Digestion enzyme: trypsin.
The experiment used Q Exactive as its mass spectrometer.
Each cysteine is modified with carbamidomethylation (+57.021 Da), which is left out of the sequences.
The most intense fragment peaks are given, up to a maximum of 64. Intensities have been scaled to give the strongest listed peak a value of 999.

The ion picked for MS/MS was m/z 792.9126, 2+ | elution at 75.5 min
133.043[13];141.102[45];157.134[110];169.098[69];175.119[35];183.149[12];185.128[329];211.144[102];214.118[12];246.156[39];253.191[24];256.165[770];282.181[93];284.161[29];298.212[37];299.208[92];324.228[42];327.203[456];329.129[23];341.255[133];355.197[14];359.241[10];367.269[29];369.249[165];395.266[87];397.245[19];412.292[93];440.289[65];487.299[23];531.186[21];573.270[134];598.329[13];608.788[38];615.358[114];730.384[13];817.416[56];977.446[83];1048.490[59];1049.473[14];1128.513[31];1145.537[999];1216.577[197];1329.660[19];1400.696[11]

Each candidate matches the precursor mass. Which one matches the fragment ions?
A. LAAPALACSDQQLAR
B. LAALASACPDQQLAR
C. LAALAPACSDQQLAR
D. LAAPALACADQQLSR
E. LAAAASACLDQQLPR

Select C (LAALAPACSDQQLAR). Ion types: b and y; matched: 13 for A, 16 for B, 19 for C, 8 for D and 6 for E.

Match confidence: 0.99
Assignments:
133.043: imm C(cam)
141.102: int AP-CO
157.134: a2
169.098: int AP
175.119: y1
185.128: b2
246.156: y2
256.165: b3
282.181: int LAP
327.203: int AALA
329.129: int PAC
341.255: a4
359.241: y3
369.249: b4
412.292: a5
440.289: b5
487.299: y4
531.186: int PACSD
573.270: y10++
598.329: y5-NH3
608.788: y11++
615.358: y5
730.384: y6
817.416: y7
977.446: y8
1048.490: y9
1128.513: y10-NH3
1145.537: y10
1216.577: y11
1329.660: y12
1400.696: y13